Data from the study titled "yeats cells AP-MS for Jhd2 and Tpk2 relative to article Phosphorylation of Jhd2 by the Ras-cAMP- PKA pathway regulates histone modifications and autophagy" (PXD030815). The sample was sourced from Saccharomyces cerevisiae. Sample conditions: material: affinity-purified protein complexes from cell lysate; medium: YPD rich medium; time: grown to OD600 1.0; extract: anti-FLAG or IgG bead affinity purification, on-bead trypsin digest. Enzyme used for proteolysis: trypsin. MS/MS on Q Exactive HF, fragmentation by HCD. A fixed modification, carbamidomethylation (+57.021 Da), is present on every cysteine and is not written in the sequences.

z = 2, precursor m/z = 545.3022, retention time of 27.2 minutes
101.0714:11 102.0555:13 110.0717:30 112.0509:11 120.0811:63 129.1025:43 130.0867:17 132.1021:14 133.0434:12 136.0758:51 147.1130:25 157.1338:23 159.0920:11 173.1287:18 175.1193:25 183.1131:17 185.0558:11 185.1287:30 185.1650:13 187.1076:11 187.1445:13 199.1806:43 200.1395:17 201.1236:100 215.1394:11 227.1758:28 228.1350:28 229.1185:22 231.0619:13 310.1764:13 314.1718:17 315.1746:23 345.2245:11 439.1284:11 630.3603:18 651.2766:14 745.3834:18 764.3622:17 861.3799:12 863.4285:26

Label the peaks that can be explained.
175.1193: y1, 651.2766: y5, 764.3622: y6, 863.4285: y7, 227.1758: b2, 199.1806: a2, 102.0555: E immonium

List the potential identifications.
ILVLMESER [99%]

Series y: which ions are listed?
y1, y5, y6 and y7.

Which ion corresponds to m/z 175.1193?
The peak at m/z 175.1193 is assigned to y1, which represents the last residue (R), charge 1+.

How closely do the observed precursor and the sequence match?
theoretical_mz=545.3023; error=-0.1 ppm.